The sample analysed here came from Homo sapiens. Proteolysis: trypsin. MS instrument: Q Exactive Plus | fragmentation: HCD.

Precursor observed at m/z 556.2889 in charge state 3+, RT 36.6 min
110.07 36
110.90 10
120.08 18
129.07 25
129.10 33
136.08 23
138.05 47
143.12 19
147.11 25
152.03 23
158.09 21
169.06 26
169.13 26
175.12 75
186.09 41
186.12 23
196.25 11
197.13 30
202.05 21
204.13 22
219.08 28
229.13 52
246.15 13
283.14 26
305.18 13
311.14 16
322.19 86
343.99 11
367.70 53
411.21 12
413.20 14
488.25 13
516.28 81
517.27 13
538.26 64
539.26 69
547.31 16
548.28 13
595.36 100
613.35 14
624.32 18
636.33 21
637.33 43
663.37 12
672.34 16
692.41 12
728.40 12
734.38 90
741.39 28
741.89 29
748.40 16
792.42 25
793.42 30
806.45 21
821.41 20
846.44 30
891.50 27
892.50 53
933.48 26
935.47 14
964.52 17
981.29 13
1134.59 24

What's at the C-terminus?
Arginine [R].

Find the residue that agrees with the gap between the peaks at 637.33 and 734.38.
Observed 97.05, residue mass 97.05, matched to proline (P).

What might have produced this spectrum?
GQPIHAELSPVTDFR
Chance of being right: 99%
Other candidates: nothing close

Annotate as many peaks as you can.
175.12: y1
322.19: y2
538.26: y4
637.33: y5
734.38: y6
367.70: y6²⁺
821.41: y7
411.21: y7²⁺
1134.59: y10
636.33: y11²⁺
741.39: y13²⁺
186.09: b2
283.14: b3
846.44: b8
933.48: b9
169.06: b2-NH3
158.09: a2
413.20: int PVTD
548.28: int PIHAE
110.07: imm H
120.08: imm F
741.89: y13²⁺ 13C